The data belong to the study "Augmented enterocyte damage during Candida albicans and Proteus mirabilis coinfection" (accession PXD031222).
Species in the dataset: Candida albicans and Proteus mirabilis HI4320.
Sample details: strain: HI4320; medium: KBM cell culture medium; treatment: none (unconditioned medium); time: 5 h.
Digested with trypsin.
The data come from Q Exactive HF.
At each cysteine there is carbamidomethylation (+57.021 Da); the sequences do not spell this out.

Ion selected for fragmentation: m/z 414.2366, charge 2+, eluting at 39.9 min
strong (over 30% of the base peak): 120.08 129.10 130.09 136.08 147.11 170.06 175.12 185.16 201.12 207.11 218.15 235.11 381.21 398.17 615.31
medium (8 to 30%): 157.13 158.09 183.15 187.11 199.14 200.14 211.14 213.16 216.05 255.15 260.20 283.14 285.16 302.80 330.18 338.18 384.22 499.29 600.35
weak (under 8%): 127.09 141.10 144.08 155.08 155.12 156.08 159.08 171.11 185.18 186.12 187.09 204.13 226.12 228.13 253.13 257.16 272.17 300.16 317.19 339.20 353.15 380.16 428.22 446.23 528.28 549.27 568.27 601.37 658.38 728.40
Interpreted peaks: y1 at 147.11, y2 at 218.15, y3 at 381.21, y4 at 528.28, y5 at 615.31, y6 at 728.40, b2 at 213.16, y1-H2O at 129.10, y1-NH3 at 130.09, y2-H2O at 200.14, y2-NH3 at 201.12, a2 at 185.16, int SF-CO at 207.11, int SF at 235.11, int SFY at 398.17, imm F at 120.08, imm Y at 136.08
Top candidate: VISFYAK
Probability: 0.99
PTMs: none
Chemical formula: C41H62N8O10
Calculated mass: 826.4589 Da
Precursor mass error: -0.3 ppm
Share of listed intensity explained: 62%
Backbone bonds with an ion: 6 of 6
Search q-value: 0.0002
Protein match: UPF0246 protein PMI0005 (PMI0005, B4F2V1)
Residues: 204-210
Taxon: Proteus mirabilis
Stretches of unproven order: none